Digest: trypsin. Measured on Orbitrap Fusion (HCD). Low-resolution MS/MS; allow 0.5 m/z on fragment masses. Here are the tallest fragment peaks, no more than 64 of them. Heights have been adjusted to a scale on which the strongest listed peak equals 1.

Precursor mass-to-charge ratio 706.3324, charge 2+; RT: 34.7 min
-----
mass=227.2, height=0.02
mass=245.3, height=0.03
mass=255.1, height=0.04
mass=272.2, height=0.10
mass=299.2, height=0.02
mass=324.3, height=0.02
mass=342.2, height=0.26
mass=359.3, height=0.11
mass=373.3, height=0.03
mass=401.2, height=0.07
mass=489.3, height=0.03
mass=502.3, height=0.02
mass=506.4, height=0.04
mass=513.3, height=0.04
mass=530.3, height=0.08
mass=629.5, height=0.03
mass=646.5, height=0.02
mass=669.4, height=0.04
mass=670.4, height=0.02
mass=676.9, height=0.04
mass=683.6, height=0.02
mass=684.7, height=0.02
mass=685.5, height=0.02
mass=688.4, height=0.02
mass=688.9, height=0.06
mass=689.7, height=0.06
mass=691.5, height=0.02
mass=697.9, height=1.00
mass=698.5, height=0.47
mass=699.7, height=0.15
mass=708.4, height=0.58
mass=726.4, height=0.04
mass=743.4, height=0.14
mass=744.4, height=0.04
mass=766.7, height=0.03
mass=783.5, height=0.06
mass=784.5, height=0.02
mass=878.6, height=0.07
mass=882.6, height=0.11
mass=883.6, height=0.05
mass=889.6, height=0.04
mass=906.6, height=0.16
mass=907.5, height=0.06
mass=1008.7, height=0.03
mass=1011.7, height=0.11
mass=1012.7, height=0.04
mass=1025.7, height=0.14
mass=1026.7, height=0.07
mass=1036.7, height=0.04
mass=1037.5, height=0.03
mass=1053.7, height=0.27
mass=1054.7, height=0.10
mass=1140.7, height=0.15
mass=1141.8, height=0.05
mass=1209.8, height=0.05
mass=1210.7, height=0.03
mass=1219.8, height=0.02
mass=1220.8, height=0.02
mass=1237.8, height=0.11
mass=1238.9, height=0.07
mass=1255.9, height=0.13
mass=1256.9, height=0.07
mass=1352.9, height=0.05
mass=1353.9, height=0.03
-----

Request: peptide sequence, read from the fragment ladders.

The neutral mass of the precursor (m/z 706.3324, 2+) is 1410.650 Da.

Take water plus a proton (19.018) as the start and read the y series from the C-terminus:
y? 359.3: +340.3 = a stretch of undetermined residues
y? 669.4: +310.1 = possibly F + Y, or M(+15.99) + Y (order not shown)
y? 783.5: +114.1 = N
y? 882.6: +99.1 = V
y? 1011.7: +129.1 = E
y? 1140.7: +129.0 = E
y? 1255.9: +115.2 = D
MH+ - last y ion: 155.8 = R

The b ions, taken from the N-terminus, build up from a proton (1.007):
b2 272.2: +271.2 = possibly D + R (order not shown)
b3 401.2: +129.0 = E
b4 530.3: +129.1 = E
b5 629.5: +99.2 = V
b6 743.4: +113.9 = N
b7 906.6: +163.2 = Y
b8 1053.7: +147.1 = F
b10 1237.8: +184.1 = possibly A + L/I, or P + S (order not shown)
Between the last b ion and the whole peptide (MH+ - H2O): 155.8 = R

Reading, N- to C-terminus: RDEEVNYF<184.1>R (unresolved stretches are given as masses).

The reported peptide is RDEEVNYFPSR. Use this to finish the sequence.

184.1: PS, 184.085 by calculation
Whole peptide: calculated 1410.653 Da, measured 1410.650.

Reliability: secure, 99%
Explained peaks:
- b8, 1053.7
- y3-NH3, 342.2
- b7, 906.6
- y9, 1140.7
- a8, 1025.7
- b6, 743.4
- y10, 1255.9
- y8, 1011.7
- y7, 882.6
- b10, 1237.8
- y3, 359.3
- b2, 272.2
- b8 isotope, 1054.7
- b4, 530.3
- y10 isotope, 1256.9
- b3, 401.2
- b10 isotope, 1238.9
- a7, 878.6
- b7 isotope, 907.5
- y6, 783.5
- y7 isotope, 883.6
- a10, 1209.8
- y9 isotope, 1141.8
- y8 isotope, 1012.7
- y5, 669.4
- b8-NH3, 1036.7
- b6 isotope, 744.4
- b6-NH3, 726.4
- b7-NH3, 889.6
- b4-NH3, 513.3
- y2-NH3, 245.3
- b5, 629.5
- a3, 373.3
- b10-NH3, 1220.8
- y5 isotope, 670.4
- y6 isotope, 784.5
- b10-H2O, 1219.8